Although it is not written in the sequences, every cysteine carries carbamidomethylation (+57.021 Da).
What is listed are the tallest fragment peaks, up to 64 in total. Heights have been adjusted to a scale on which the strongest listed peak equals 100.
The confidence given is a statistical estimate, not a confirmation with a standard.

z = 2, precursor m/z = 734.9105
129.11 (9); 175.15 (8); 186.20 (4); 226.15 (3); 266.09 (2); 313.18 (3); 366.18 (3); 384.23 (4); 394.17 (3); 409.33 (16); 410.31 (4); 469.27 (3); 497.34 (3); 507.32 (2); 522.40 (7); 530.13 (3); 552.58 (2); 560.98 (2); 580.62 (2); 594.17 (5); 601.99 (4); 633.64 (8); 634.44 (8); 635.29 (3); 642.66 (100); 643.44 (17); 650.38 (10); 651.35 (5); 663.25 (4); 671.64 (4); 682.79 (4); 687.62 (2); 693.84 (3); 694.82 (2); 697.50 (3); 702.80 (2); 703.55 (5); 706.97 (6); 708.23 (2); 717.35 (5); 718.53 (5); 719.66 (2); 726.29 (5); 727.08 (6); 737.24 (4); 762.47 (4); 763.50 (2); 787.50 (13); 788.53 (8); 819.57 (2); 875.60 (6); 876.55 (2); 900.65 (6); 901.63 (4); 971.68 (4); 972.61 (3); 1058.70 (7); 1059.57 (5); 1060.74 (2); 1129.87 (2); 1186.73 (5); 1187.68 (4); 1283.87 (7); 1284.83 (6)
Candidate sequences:
  GKPGASALHQLPHR, 99%
Modifications: none; Molecular formula: C64H105N23O17; Calculated monoisotopic mass: 1467.8059 Da; Explained intensity: 57%; Backbone bonds with an ion: 10 of 13; Taxon: Toxoplasma gondii
Assignments:
ion	m/z
y1	175.15
b2	186.20
y3	409.33
y3+i	410.31
y4	522.40
y12-H2O(2+)	633.64
y12(2+)	642.66
y5	650.38
y5+i	651.35
y6	787.50
y6+i	788.53
b9	819.57
y7	900.65
y8	971.68
y8+i	972.61
y9	1058.70
y9+i	1059.57
y11	1186.73
y11+i	1187.68
y12	1283.87
y12+i	1284.83

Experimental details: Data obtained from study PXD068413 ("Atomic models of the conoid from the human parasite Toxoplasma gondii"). Species of origin: Toxoplasma gondii. The proteins were cleaved with trypsin. Recorded on Orbitrap Eclipse. Fragment m/z values are accurate only to about 0.5.